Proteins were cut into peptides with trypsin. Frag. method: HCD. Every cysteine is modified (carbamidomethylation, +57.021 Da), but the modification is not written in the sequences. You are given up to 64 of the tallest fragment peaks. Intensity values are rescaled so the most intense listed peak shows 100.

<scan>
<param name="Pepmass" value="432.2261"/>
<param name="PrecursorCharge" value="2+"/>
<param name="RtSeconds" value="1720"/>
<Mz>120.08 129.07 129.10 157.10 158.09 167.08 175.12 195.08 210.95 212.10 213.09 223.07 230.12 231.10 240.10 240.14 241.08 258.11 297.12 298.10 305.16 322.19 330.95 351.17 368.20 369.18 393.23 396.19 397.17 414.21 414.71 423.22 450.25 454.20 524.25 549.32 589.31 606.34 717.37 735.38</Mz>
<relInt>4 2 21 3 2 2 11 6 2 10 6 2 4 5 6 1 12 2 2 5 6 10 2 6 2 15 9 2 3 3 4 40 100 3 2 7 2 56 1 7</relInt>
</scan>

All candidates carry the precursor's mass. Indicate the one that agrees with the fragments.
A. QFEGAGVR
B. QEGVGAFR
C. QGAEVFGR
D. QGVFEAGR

B, namely QEGVGAFR.

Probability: 0.99
Ions assigned: 120.08: imm(F); 129.07: int(GA); 129.10: int(GV-CO); 157.10: int(GV); 158.09: y1-NH3; 175.12: y1; 230.12: a2; 240.10: b2-H2O; 241.08: b2-NH3; 258.11: b2; 297.12: b3-H2O; 298.10: b3-NH3; 305.16: y2-NH3; 322.19: y2; 368.20: y7 2+; 393.23: y3; 396.19: b4-H2O; 397.17: b4-NH3; 423.22: prec-H2O 2+; 450.25: y4; 454.20: b5-NH3; 524.25: b6-H2O; 549.32: y5; 589.31: y6-NH3; 606.34: y6; 717.37: y7-H2O; 735.38: y7